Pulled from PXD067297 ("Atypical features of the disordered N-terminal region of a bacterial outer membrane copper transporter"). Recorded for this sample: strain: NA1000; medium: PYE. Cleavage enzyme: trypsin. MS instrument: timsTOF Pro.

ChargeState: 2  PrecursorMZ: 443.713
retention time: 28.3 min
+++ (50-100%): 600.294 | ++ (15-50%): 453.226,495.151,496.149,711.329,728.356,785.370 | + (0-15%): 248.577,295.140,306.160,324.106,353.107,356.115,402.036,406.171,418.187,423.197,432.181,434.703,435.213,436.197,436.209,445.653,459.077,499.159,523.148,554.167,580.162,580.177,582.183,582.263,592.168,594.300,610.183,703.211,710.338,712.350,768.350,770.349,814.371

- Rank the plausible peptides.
  1) TGQFFMR: confident, 99%

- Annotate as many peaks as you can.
  600.294 is y_4, 728.356 is y_5, 453.226 is y_3, 785.370 is y_6, 711.329 is y_5-NH3, 306.160 is y_2, 768.350 is y_6-NH3, 435.213 is y_3-H2O, 436.197 is y_3-NH3, 434.703 is p-H2O++

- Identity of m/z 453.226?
  m/z 453.226 is labelled y_3, which refers to the last 3 residues (FMR), charge 1+.

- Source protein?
  Formyltetrahydrofolate deformylase (purU, A0A0H3CE68), residues 39 to 45.